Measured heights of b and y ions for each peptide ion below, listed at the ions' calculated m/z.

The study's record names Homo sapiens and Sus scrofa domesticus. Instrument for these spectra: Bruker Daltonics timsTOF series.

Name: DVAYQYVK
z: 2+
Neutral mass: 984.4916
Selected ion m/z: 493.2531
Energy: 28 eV
peak_mz | I [%] | Annotation
409.245 | 44 | y3
537.303 | 30 | y4
577.262 | 32 | b5
700.366 | 48 | y5
740.325 | 55 | b6
771.404 | 100 | y6

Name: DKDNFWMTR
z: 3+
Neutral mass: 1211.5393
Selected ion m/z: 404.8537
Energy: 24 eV
peak_mz | I [%] | Annotation
244.129 | 27 | b2
276.167 | 30 | y2
297.147 | 27 | y4^2
359.156 | 30 | b3
407.207 | 36 | y3
473.199 | 33 | b4
549.263 | 32 | y8^2
593.286 | 100 | y4
620.267 | 51 | b5
806.347 | 27 | b6

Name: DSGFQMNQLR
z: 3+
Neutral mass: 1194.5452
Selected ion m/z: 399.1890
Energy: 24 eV
peak_mz | I [%] | Annotation
260.088 | 69 | b3
288.203 | 77 | y2
407.156 | 97 | b4
416.262 | 48 | y3
497.250 | 67 | y8^2
530.305 | 100 | y4
661.345 | 20 | y5
666.255 | 50 | b6
789.404 | 67 | y6
936.472 | 50 | y7

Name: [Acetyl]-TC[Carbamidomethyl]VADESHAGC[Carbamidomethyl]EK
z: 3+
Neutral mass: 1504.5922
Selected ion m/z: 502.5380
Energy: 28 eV
peak_mz | I [%] | Annotation
304.096 | 36 | b2
394.671 | 81 | y7^2
436.186 | 52 | y3
459.193 | 52 | y8^2
493.208 | 54 | y4
516.706 | 69 | y9^2
552.225 | 100 | y10^2
564.245 | 63 | y5
601.759 | 38 | y11^2
681.774 | 50 | y12^2
701.304 | 47 | y6
788.336 | 43 | y7
805.303 | 30 | b7
1013.399 | 6 | b9
1032.405 | 30 | y9
1103.442 | 21 | y10

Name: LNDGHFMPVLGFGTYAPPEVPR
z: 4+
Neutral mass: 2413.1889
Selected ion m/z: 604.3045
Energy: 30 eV
peak_mz | I [%] | Annotation
299.171 | 82 | y5^2
347.698 | 74 | y6^2
456.705 | 62 | b8^2
500.283 | 57 | y4
591.292 | 53 | b11^2
597.336 | 50 | y5
684.310 | 20 | b6
694.388 | 100 | y6
702.370 | 18 | y13^2
743.861 | 58 | b14^2
765.425 | 51 | y7
815.350 | 55 | b7
928.489 | 37 | y8
1011.472 | 60 | b9
1124.556 | 64 | b10

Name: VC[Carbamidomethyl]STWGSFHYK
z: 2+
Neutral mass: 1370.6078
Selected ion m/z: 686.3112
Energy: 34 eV
peak_mz | I [%] | Annotation
260.106 | 50 | b2
310.176 | 36 | y2
447.235 | 39 | y3
448.186 | 57 | b4
594.303 | 65 | y4
634.265 | 26 | b5
738.357 | 100 | y6
924.436 | 61 | y7
1025.484 | 47 | y8
1112.516 | 60 | y9

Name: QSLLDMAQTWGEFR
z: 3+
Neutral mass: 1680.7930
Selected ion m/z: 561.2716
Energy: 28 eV
peak_mz | I [%] | Annotation
226.119 | 6 | y3^2
322.187 | 48 | y2
398.193 | 47 | y6^2
451.230 | 48 | y3
508.251 | 100 | y4
557.293 | 44 | b5
563.261 | 57 | y9^2
677.316 | 43 | y11^2
688.333 | 38 | b6
694.331 | 44 | y5
759.371 | 48 | b7
795.378 | 57 | y6
923.437 | 42 | y7
994.474 | 6 | y8

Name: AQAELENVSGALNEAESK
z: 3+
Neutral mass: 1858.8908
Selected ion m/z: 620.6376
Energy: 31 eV
peak_mz | I [%] | Annotation
234.145 | 62 | y2
400.183 | 62 | b4
503.246 | 64 | y10^2
513.267 | 48 | b5
563.267 | 71 | y5
609.802 | 88 | y12^2
642.309 | 100 | b6
677.310 | 52 | y6
756.352 | 26 | b7
790.394 | 33 | y7
855.421 | 20 | b8
861.431 | 44 | y8
918.453 | 39 | y9
999.474 | 100 | b10
1005.485 | 37 | y10

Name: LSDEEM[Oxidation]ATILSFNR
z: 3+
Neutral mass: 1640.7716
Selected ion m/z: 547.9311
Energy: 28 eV
peak_mz | I [%] | Annotation
436.230 | 100 | y3
523.262 | 43 | y4
636.346 | 88 | y5
721.271 | 40 | b6
749.430 | 48 | y6
792.308 | 20 | b7
850.478 | 25 | y7
893.356 | 36 | b8
921.515 | 41 | y8

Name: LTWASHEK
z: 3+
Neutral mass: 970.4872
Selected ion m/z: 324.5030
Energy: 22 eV
peak_mz | I [%] | Annotation
215.139 | 36 | b2
276.155 | 18 | y2
413.214 | 49 | y3
500.246 | 49 | y4
571.283 | 100 | y5
757.363 | 35 | y6